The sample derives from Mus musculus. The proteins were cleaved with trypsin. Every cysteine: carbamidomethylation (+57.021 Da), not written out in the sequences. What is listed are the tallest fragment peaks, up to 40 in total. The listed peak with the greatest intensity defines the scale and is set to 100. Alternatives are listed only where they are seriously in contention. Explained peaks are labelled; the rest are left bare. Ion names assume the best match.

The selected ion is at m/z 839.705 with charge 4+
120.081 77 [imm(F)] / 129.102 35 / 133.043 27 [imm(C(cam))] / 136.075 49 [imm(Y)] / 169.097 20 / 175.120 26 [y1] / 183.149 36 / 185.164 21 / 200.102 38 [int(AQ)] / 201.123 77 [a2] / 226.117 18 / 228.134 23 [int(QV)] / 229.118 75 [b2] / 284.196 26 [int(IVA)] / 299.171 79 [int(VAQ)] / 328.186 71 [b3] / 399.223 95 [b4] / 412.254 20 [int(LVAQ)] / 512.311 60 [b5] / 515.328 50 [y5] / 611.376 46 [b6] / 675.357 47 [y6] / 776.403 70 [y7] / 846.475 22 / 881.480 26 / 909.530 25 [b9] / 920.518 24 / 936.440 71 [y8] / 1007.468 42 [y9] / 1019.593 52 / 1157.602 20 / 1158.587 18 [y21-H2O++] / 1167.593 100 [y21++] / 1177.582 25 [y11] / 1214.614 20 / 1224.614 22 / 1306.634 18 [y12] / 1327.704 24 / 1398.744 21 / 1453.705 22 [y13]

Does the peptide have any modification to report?
No reportable modification.

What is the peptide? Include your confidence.
  DIVALVAQVIPIYAVSHLFEGLACTCGGILR | 0.99

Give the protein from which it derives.
Multidrug and toxin extrusion protein 1 (Slc47a1, Q8K0H1), residues 370 to 400.

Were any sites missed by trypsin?
None present.

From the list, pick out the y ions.
y1, y5, y6, y7, y8, y9, y11, y12, y13 and y21.

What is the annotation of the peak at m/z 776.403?
m/z 776.403 is due to y7, that is, the last 7 residues (TCGGILR), charge 1+.